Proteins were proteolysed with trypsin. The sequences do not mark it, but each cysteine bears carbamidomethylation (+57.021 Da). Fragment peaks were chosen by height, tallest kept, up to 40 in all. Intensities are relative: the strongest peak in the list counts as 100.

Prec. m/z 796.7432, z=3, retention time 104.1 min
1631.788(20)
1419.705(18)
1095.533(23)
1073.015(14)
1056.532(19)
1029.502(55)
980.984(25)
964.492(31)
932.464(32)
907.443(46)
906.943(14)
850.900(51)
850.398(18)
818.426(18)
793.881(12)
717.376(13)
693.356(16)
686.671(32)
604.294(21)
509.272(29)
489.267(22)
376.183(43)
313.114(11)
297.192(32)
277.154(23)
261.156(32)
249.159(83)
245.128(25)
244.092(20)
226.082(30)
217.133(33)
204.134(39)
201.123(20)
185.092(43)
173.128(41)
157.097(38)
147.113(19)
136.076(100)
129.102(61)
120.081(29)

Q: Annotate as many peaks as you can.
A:
- Imm-Y, 136.076
- a2, 249.159
- y1-H2O, 129.102
- y4, 376.183
- internal PS, 185.092
- y2, 204.134
- internal PS-CO, 157.097
- internal PAK, 297.192
- y9, 932.464
- y3, 261.156
- y18^2, 964.492
- internal PAKPD, 509.272
- y10, 1095.533
- b2, 277.154
- y5, 489.267
- y6, 604.294
- y15, 1631.788
- y20^2, 1056.532
- y1, 147.113
- y13, 1419.705
- y8, 818.426
- y7, 717.376

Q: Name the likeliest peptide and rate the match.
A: YLPSPAKPDPNLYNTLDLN(+0.98)GGK [firm]